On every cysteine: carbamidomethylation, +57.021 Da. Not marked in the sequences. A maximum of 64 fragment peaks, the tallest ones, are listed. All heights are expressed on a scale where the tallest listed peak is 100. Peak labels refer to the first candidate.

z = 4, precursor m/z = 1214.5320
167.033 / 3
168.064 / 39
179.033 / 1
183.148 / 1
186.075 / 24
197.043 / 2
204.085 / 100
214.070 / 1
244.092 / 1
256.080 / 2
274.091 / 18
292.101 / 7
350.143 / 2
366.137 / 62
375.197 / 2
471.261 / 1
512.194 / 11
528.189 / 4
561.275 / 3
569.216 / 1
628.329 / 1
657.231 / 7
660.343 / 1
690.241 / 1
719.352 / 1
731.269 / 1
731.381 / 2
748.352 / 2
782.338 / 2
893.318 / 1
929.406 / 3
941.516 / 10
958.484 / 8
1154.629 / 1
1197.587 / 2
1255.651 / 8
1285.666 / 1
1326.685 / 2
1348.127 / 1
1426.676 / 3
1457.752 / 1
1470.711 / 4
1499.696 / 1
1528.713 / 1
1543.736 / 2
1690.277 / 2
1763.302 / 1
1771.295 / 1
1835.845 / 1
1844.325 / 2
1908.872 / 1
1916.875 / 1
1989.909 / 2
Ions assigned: 748.352: y6, 958.484: y8, 1255.651: y11, 628.329: y11²⁺, 1326.685: y12, 782.338: b7, 929.406: b8, 1197.587: y22-H2O²⁺, 168.064: HexNAc-2H2O, 186.075: HexNAc-H2O, 204.085: HexNAc, 366.137: HexHexNAc, 512.194: HexHexNAcFuc, 528.189: Hex2HexNAc, 1470.711: Y1²⁺, 1543.736: Y1+Fuc²⁺, 244.092: internal-DQ, 375.197: internal-QVF
Suggested sequence: NPNNDQVFPNGTLAPSIPIWGGSWR, glycosylated (about 2118 Da of glycan, composition uncertain)
Estimated confidence: fairly high, 90%
Observed mass: 4854.099 Da

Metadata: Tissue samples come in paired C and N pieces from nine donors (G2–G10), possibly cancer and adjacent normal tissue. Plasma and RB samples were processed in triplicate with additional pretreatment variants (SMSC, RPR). Cleaved with trypsin. How were the ions fragmented? By HCD.